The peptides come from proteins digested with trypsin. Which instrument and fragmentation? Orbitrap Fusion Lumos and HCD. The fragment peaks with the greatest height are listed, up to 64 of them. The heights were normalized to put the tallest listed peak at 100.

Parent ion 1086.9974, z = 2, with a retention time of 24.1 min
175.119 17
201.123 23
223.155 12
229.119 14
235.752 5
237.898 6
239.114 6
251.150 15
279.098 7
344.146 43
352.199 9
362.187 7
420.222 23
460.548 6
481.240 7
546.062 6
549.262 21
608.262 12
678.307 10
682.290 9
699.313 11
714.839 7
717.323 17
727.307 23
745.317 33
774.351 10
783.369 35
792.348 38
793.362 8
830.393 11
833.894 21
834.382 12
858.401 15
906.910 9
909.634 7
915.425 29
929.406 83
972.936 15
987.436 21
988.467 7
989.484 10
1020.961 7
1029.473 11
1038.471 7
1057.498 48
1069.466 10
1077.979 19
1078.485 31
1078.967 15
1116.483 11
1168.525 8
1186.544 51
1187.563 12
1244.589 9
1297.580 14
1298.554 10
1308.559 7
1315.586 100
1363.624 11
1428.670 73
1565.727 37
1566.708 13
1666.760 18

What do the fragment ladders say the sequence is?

Precursor neutral mass is 2171.980 Da (m/z 1086.9974, charge state 2+).

Reading from the C-terminal end, the y series starts at water plus a proton (19.018):
y1 175.119: +156.101 = R
y 420.222: +245.103 = maybe M + N; order not shown
y 549.262: +129.040 = E
y 678.307: +129.045 = E
y 792.348: +114.041 = N
y 929.406: +137.058 = H
y 1057.498: +128.092 = K
y 1186.544: +129.046 = E
y 1315.586: +129.042 = E
y 1428.670: +113.084 = L/I
y 1565.727: +137.057 = H
y 1666.760: +101.033 = T
Gap from the last y ion to MH+: 506.23 = residues left unassigned

b ladder (N-terminus first), start = proton (1.007):
b2 229.119: +228.112 = maybe D + L/I, or E + V, or M + P; order not shown
b3 344.146: +115.027 = D
b5 608.262: +264.116 = maybe T + Y; order not shown
b6 745.317: +137.055 = H
b7 858.401: +113.084 = L/I
b8 987.436: +129.035 = E
b9 1116.483: +129.047 = E
b10 1244.589: +128.106 = K

Across the two ladders, b 344.146 to the complement of y 1666.760: 163.09 = Y

The steps fix [228.112]DYTHLEEKHNEE[245.103]R, where a mass stands for residues that they leave open. Each L may be isoleucine.

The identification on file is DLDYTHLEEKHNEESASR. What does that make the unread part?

228.112 = DL (calculated 228.111)
245.103 = SAS (calculated 245.101)
Total: 2171.972 Da calculated, 2171.980 Da from the precursor.

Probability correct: 0.99
Ions assigned:
175.119,y(1)
201.123,a(2)
223.155,int HL-CO
229.119,b(2)
239.114,int TH
251.150,int HL
279.098,int DY
344.146,b(3)
352.199,int THL
420.222,y(4)
481.240,int THLE
549.262,y(5)
608.262,b(5)
678.307,y(6)
714.839,y(12)++
717.323,a(6)
727.307,b(6)-H2O
745.317,b(6)
783.369,y(13)++
792.348,y(7)
833.894,y(14)++
858.401,b(7)
906.910,y(15)-NH3++
915.425,y(15)++
929.406,y(8)
972.936,y(16)++
987.436,b(8)
1020.961,y(17)-NH3++
1029.473,y(17)++
1057.498,y(9)
1077.979,parent-H2O++
1078.485,parent-NH3++
1116.483,b(9)
1168.525,y(10)-H2O
1186.544,y(10)
1244.589,b(10)
1297.580,y(11)-H2O
1298.554,y(11)-NH3
1315.586,y(11)
1363.624,b(11)-H2O
1428.670,y(12)
1565.727,y(13)
1666.760,y(14)